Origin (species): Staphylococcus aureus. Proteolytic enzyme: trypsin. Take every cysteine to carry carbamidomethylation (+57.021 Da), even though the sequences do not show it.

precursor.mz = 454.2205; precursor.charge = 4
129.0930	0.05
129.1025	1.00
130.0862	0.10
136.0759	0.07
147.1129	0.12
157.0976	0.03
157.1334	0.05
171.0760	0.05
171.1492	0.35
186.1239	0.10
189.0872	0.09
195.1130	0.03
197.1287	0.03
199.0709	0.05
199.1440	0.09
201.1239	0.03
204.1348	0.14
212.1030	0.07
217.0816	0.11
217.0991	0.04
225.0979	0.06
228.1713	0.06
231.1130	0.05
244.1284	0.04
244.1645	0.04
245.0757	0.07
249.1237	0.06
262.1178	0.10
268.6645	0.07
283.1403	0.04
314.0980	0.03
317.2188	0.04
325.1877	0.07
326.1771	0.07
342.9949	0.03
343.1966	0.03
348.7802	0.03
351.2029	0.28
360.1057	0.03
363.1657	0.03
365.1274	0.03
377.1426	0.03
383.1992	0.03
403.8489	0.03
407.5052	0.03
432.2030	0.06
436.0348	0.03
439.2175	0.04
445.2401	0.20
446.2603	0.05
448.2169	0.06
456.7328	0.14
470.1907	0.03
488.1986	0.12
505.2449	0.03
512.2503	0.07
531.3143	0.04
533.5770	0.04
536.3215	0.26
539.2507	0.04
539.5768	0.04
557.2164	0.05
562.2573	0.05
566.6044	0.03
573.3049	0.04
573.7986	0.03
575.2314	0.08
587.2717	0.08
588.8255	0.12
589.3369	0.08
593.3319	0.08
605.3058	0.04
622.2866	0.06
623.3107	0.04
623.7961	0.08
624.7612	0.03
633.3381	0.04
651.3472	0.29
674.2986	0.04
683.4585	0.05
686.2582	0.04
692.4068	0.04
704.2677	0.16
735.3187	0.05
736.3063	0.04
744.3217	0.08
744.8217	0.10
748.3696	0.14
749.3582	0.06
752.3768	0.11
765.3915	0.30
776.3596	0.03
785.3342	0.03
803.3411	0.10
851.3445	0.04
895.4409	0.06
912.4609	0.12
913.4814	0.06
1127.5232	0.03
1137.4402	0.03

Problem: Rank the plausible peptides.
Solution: VVKDEDSEFNDGKFGK [99%]

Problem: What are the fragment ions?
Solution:
y1-H2O	129.1025
y1-NH3	130.0862
y1	147.1129
a2	171.1492
y2-H2O	186.1239
b2	199.1440
y2	204.1348
y5 2+	268.6645
y6 2+	326.1771
int(VKD)	343.1966
y3	351.2029
int(DED)	360.1057
y7 2+	383.1992
y8-NH3 2+	448.2169
y8 2+	456.7328
int(KDED)	488.1986
y9-H2O 2+	512.2503
y5	536.3215
y14 3+	539.2507
y11 2+	622.2866
y6-H2O	633.3381
y6	651.3472
y13-H2O 2+	735.3187
y13 2+	744.3217
y13 2+ isotope	744.8217
y7-NH3	748.3696
y7	765.3915
y8-NH3	895.4409
y8	912.4609